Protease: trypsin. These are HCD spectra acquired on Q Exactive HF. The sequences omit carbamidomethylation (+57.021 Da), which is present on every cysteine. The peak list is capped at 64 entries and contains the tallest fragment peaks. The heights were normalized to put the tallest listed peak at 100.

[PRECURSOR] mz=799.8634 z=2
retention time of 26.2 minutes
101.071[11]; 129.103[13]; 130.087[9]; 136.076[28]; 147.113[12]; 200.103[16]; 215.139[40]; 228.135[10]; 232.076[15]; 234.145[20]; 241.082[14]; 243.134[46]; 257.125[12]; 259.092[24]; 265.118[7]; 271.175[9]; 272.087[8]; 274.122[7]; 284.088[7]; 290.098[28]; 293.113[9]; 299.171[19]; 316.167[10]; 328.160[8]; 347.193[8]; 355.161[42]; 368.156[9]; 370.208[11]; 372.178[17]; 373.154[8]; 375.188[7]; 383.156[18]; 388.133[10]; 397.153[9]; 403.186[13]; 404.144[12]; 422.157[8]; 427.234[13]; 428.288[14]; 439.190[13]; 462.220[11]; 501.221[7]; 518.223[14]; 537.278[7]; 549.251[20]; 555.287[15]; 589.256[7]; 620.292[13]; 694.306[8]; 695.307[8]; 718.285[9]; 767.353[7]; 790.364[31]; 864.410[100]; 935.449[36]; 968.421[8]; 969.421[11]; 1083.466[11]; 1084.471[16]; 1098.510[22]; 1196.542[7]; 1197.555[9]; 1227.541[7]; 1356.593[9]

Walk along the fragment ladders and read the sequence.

The neutral mass of the precursor (m/z 799.8634, 2+) is 1597.712 Da.

Stepping through the y ions from the C-terminus, beginning from water plus a proton (19.018):
y1 147.113: +128.095 = K
y3 347.193: +200.080 = possibly A + E
y4 462.220: +115.027 = D
y5 549.251: +87.031 = S
y6 620.292: +71.041 = A
y7 767.353: +147.061 = F
y8 864.410: +97.057 = P
y9 935.449: +71.039 = A
y10 1098.510: +163.061 = Y
y11 1227.541: +129.031 = E
y12 1356.593: +129.052 = E
Delta (MH+ - last y): 242.13 = possibly E + L/I, or K + N

Series: b; read from: N-terminus; start: a proton (1.007):
b2 243.134: +242.127 = possibly E + L/I, or K + N
b3 372.178: +129.044 = E
b4 501.221: +129.043 = E

That gives {242.127}EEYAPFASD{200.080}K; these steps do not settle the rest.

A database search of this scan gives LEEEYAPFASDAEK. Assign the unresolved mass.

LE accounts for the 242.127 gap (calc. 242.127).
AE accounts for the 200.080 gap (calc. 200.080).
Its calculated mass is 1597.715 Da, and the precursor gives 1597.712.

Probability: 99%
Peak identities: y8 at 864.410, b2 at 243.134, a2 at 215.139, y9 at 935.449, immonium Y at 136.076, y10 at 1098.510, y5 at 549.251, b3 at 372.178, int(PFASD) at 518.223, y1-H2O at 129.103, y6 at 620.292, int(EEY-H2O) at 404.144, y1 at 147.113, y4 at 462.220, int(APF) at 316.167, int(EEE) at 388.133, y1-NH3 at 130.087, y12 at 1356.593, int(EEY) at 422.157, y3 at 347.193, b4 at 501.221, y11 at 1227.541, y7 at 767.353